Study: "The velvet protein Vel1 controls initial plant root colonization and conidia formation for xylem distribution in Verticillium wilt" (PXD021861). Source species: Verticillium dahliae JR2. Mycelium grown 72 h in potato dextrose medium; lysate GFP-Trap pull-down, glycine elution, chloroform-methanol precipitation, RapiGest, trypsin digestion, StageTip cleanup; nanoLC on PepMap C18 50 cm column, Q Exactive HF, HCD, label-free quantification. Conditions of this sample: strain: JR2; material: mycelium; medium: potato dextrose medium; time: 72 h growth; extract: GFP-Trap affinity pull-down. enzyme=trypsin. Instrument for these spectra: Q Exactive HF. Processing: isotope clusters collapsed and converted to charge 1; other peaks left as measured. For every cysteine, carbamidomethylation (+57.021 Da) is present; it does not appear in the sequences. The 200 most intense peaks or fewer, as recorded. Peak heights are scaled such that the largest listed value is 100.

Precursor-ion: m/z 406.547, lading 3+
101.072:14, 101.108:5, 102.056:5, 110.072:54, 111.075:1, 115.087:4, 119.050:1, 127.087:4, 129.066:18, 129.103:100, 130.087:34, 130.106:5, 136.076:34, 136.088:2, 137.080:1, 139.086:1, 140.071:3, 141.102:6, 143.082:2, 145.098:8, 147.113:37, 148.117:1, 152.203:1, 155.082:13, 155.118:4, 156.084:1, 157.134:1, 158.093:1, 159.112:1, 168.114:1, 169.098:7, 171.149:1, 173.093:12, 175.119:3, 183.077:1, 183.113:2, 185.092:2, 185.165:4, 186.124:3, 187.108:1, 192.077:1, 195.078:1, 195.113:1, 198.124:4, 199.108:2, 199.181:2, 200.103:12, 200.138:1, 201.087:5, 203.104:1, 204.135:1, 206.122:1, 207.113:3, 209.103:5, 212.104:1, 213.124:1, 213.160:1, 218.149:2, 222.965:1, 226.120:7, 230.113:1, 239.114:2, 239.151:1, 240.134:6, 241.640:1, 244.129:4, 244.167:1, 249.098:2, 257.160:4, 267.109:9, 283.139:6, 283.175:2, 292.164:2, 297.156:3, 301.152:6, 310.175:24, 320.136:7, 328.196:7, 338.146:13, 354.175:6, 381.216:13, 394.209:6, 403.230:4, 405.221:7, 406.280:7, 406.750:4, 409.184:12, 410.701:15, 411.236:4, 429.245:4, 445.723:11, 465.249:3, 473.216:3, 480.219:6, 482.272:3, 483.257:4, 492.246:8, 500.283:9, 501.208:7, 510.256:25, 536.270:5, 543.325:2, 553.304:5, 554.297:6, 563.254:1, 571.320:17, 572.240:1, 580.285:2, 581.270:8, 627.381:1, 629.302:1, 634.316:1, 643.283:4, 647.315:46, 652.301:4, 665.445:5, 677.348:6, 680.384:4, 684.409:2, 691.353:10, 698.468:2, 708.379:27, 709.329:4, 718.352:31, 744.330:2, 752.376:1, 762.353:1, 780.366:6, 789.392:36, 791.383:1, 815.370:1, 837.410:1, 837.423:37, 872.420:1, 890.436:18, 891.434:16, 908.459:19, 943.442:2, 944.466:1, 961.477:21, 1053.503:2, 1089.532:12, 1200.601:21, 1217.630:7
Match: KGAATAAHEAYK
Assignment confidence: near certain
Modified residues: none
Calculated monoisotopic mass: 1216.6200 Da
Explained intensity: 82%
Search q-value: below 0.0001
Source protein: 14-3-3 domain-containing protein (BJF96_g7438, A0A2J8BWQ1)
Location: 143-154
Measured neutral mass: 1216.619 Da
Annotation: internal-GA-CO at 101.072 | a1+ at 101.108 | imm. E at 102.056 | imm. H at 110.072 | imm. H M+1 at 111.075 | internal-AA-CO at 115.087 | internal-GA at 129.066 | y1-H2O+ at 129.103 | y1-NH3+ at 130.087 | y1-H2O+ M+1 at 130.106 | imm. Y at 136.076 | imm. Y M+1 at 137.080 | internal-AA at 143.082 | internal-AT-CO at 145.098 | y1+ at 147.113 | y1+ M+1 at 148.117 | internal-AT-H2O at 155.082 | internal-AT-H2O M+1 at 156.084 | b2-H2O+ at 168.114 | b2-NH3+ at 169.098 | internal-AT at 173.093 | internal-EA-H2O at 183.077 | b2+ at 186.124 | internal-GAA at 200.103 | internal-EA at 201.087 | b5-H2O++ at 206.122 | internal-AH at 209.103 | internal-AAT-H2O at 226.120 | internal-HE-CO at 239.114 | b3-H2O+ at 239.151 | b3-NH3+ at 240.134 | b6-H2O++ at 241.640 | internal-AAT at 244.129 | internal-HE-H2O at 249.098 | b3+ at 257.160 | internal-HE at 267.109 | y2-H2O+ at 292.164 | internal-GAAT at 301.152 | y2+ at 310.175 | internal-AHE-H2O at 320.136 | b4+ at 328.196 | internal-AHE at 338.146 | y3+ at 381.216 | internal-AAHE at 409.184 | b9-NH3++ at 410.701 | b5-H2O+ at 411.236 | b5+ at 429.245 | y8++ at 445.723 | b6-H2O+ at 482.272 | b6-NH3+ at 483.257 | y4-H2O+ at 492.246 | b6+ at 500.283 | internal-HEAY at 501.208 | y4+ at 510.256 | b11++ at 536.270 | a7+ at 543.325 | b7-NH3+ at 554.297 | b7+ at 571.320 | y5-H2O+ at 629.302 | y5+ at 647.315 | a8+ at 680.384 | b8-NH3+ at 691.353 | b8+ at 708.379 | y6+ at 718.352 | y7+ at 789.392 | b9+ at 837.423 | y8-H2O+ at 872.420 | y8+ at 890.436 | y8+ M+1 at 891.434 | b10+ at 908.459 | y9+ at 961.477 | b11-H2O+ at 1053.503 | y11+ at 1089.532 | precursor+ at 1217.630